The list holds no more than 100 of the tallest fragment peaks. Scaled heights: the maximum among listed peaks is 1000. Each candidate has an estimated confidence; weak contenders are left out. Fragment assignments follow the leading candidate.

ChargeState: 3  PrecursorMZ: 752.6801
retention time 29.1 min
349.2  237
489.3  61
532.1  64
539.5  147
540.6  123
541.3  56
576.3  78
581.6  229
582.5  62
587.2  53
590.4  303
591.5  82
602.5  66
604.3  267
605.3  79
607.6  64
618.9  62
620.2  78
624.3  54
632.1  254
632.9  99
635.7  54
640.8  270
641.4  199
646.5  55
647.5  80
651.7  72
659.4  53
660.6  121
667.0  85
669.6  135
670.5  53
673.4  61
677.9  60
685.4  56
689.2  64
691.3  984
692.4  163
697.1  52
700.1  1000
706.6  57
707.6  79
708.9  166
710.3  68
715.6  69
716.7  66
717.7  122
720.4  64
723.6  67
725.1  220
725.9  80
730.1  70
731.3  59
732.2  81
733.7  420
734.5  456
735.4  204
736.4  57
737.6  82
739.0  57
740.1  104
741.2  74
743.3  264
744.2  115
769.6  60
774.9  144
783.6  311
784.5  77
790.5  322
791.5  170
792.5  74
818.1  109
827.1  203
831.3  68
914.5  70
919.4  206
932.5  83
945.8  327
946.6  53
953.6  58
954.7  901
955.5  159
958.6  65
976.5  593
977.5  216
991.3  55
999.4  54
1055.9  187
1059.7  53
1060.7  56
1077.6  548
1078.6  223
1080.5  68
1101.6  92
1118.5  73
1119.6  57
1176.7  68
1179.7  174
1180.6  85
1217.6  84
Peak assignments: 349.2: b2, 489.3: y4, 539.5: y10++, 590.4: b9++, 604.3: y5, 605.3: y5 13C, 632.1: b10-H2O++, 640.8: b10++, 669.6: b11++, 691.3: y6 or b5, 733.7: b12++, 783.6: y14++ or b13++, 790.5: y7, 791.5: y7 13C, 818.1: b14-H2O++, 827.1: b14++, 919.4: y8, 954.7: y17++, 976.5: y9, 977.5: y9 13C, 1077.6: y10, 1078.6: y10 13C, 1080.5: b8, 1176.7: y11, 1179.7: b9, 1180.6: b9 13C
Possible sequences:
1. [Carbamidomethyl]-YKPNMTC[Carbamidomethyl]QVTGEVSDDNLK 0.35
2. YK[Carbamidomethyl]PNMTC[Carbamidomethyl]QVTGEVSDDNLK 0.15
3. YKPNM[Carbamidomethyl]TC[Carbamidomethyl]QVTGEVSDDNLK 0.10
4. other 0.40
Positional isomers that this scan does not fully resolve.
Precursor neutral mass: 2255.018 Da

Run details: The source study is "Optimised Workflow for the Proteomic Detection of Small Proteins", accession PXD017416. Organism(s): Bacillus subtilis subsp. subtilis str. 168. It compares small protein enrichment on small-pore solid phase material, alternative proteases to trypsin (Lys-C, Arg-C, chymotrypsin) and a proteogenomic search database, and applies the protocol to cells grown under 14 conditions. Digested with trypsin. Frag. method: CID. Fragment m/z values are accurate only to about 0.5.